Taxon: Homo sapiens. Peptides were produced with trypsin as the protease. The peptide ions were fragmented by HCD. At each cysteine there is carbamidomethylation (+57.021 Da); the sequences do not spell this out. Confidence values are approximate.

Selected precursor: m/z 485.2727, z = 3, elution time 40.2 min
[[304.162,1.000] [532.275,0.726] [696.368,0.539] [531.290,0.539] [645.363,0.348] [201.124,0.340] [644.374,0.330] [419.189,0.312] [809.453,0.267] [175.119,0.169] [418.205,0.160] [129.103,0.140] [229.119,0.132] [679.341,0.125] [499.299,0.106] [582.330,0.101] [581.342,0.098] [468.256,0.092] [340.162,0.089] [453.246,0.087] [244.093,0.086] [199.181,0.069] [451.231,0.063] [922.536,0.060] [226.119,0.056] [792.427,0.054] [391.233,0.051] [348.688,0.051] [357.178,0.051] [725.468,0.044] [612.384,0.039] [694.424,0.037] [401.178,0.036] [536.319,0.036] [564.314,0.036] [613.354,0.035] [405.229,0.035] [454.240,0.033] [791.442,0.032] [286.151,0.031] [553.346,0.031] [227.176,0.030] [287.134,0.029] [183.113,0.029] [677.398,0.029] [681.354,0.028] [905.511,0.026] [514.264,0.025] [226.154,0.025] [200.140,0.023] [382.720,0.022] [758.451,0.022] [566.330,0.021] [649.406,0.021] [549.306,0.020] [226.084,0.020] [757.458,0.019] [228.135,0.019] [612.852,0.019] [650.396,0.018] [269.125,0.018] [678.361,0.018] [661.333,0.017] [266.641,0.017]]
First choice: DLKPQNLLIN[Deamidated]ER
P(correct): 99%
Molecular formula: C63H108N18O21; Precursor error: +1.8 ppm; Share of listed intensity explained: 71%; Cleavages seen: 9 of 11; Neutral mass: 1452.796 Da; Order taken from the database: D1-L2, P4-Q5
Fragment matches: y1 = 175.12, y2 = 304.16, y3 = 419.19, y4 = 532.28, y4²⁺ = 266.64, y5 = 645.36, y9²⁺ = 549.31, y10²⁺ = 613.35, b2 = 229.12, b5 = 582.33, b6 = 696.37, b6²⁺ = 348.69, b7 = 809.45, b7²⁺ = 405.23, b8 = 922.54, y2-H2O = 286.15, y2-NH3 = 287.13, y3-H2O = 401.18, y4-H2O = 514.26, b5-H2O = 564.31, b6-H2O = 678.36, b6-NH3 = 679.34, b7-H2O = 791.44, b7-NH3 = 792.43, b8-NH3 = 905.51, a2 = 201.12, internal LL-CO = 199.18, internal NL-CO = 200.14, internal PQ = 226.12, internal KP = 226.15, internal LL = 227.18, internal NL = 228.14, internal PQN = 340.16, internal PQNL = 453.25, internal KPQN = 468.26, internal PQNLL = 566.33